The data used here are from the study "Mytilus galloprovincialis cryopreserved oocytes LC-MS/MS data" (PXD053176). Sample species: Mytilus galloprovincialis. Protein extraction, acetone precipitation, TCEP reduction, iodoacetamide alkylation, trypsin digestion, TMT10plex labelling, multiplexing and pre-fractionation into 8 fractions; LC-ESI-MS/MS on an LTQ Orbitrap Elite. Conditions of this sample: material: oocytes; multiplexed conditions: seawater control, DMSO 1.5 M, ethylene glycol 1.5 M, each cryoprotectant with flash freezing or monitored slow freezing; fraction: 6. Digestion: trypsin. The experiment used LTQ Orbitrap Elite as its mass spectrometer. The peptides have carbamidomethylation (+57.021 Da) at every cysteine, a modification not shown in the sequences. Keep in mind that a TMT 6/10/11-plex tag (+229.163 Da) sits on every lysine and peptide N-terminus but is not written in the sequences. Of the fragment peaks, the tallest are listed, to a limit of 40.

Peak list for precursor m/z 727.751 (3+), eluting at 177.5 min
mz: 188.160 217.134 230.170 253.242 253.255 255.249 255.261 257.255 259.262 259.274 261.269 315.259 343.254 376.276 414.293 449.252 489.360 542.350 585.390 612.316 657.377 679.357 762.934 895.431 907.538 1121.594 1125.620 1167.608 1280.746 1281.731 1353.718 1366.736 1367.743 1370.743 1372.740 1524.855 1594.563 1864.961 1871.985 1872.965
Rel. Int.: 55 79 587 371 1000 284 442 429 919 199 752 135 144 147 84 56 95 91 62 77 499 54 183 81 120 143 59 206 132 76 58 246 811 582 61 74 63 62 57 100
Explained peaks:
376.276  y1 +K
489.360  y2 +L
907.538  y6
1280.746  y9 +PLY
1524.855  y11 +PF
762.934  y11++
343.254  b1 +L
414.293  b2 +A
542.350  b3 +Q
657.377  b4 +D
315.259  a1
230.170  intact tag
Suggested sequence: LAQDPFPLYPGEILK with a sodium ion in place of a proton (+21.982 Da); the site is not settled
How sure: strong, 90%
Runners-up: none
Measured neutral mass: 2180.231 Da